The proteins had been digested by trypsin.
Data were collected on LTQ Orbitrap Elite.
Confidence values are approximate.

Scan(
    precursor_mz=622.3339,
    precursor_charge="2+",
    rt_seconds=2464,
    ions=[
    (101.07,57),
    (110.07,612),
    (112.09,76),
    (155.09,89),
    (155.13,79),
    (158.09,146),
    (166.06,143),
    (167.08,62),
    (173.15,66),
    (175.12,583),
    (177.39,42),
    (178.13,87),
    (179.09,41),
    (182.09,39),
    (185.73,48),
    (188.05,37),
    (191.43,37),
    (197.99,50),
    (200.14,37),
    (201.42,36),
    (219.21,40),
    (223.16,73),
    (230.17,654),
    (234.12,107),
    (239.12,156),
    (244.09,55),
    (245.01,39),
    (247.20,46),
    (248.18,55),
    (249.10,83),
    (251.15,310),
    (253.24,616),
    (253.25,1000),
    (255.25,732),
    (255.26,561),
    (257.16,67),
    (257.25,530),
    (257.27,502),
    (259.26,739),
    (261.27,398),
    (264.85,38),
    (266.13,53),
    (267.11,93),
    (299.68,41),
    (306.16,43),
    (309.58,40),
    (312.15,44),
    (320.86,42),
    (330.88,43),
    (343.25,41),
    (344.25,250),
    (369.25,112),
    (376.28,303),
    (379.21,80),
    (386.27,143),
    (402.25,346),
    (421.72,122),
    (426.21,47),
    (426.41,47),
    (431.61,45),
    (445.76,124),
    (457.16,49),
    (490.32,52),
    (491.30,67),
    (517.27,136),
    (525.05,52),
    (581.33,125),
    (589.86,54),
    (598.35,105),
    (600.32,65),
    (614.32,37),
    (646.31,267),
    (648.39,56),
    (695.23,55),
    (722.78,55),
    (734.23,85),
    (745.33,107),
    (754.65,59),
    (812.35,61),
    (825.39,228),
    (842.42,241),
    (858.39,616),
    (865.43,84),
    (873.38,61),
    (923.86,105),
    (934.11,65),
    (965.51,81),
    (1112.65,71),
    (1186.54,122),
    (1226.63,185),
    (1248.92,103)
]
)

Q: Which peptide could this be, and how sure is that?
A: [+229.1629]-RPDEDQVR
Assignment confidence: good, 95%

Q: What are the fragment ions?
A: 175.12 [y1] | 402.25 [y3] | 517.27 [y4] | 646.31 [y5] | 858.39 [y7] | 386.27 [b1] | 598.35 [b3] | 842.42 [b5] | 421.72 [b5^2] | 158.09 [y1-NH3] | 257.16 [y2-NH3] | 581.33 [b3-NH3] | 825.39 [b5-NH3] | 457.16 [int. PDED] | 101.07 [immonium Q] | 112.09 [immonium R-NH3] | 230.17 [whole tag]

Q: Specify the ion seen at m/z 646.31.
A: m/z 646.31: y5, the last 5 residues (EDQVR), charge 1+.